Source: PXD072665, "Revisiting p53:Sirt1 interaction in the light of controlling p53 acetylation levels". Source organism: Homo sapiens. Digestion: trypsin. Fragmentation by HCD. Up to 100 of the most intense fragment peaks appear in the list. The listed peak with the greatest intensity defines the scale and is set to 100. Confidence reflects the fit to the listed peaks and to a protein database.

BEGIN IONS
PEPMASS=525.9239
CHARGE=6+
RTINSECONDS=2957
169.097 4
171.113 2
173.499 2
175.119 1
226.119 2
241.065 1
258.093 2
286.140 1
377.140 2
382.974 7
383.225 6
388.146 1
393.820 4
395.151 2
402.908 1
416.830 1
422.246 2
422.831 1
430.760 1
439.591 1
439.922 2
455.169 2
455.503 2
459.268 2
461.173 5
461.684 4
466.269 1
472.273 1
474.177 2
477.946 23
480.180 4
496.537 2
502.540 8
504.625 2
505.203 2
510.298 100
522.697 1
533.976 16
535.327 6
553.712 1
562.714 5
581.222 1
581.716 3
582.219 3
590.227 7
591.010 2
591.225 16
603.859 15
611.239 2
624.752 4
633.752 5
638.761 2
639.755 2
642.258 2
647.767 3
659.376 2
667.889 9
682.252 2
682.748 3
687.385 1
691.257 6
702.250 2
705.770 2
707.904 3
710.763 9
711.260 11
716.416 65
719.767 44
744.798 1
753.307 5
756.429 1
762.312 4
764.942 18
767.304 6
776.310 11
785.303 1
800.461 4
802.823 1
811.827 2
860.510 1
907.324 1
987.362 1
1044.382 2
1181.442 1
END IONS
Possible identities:
* C(cam)PHHERC(cam)SDSDGLAPPQHLIRVEGNLR (99%)
Modified residues: carbamidomethylation on C1 and carbamidomethylation on C7 | Mass error: +0.1 ppm | Share of listed intensity explained: 78% | Protein: Cellular tumor antigen p53 (TP53, P04637) | Observed mass: 3149.500 Da | Stretches of unproven order: C1-P2, H4-D9, V22-E23, G24-L26
Annotated peaks: int(AP) (169.097); int(GL) (171.113); y1 (175.119); int(PQ) (226.119); b2 (258.093); int(DGL) (286.140); b3-H2O (377.140); b9^3+ (393.820); b3 (395.151); y10^3+ (402.908); y7^2+ (422.246); b10^3+ (422.831); y4 (459.268); b11^3+ (461.173); y12^3+ (477.946); b12^3+ (480.180); y13^3+ (510.298); y14^3+ (533.976); y9^2+ (535.327); b9-H2O^2+ (581.222); b9-NH3^2+ (581.716); b9-NH3^2+ 13C (582.219); b9^2+ (590.227); y10^2+ (603.859); y11-NH3^2+ (659.376); y11^2+ (667.889); b11-H2O^2+ (682.252); b11-NH3^2+ (682.748); y6 (687.385); b11^2+ (691.257); y12-NH3^2+ (707.904); b12-H2O^2+ (710.763); b12-NH3^2+ (711.260); y12^2+ (716.416); b12^2+ (719.767); y13-NH3^2+ (756.429); y13^2+ (764.942); b13-H2O^2+ (767.304); b13^2+ (776.310); y14^2+ (800.461); b14-H2O^2+ (802.823); b14^2+ (811.827)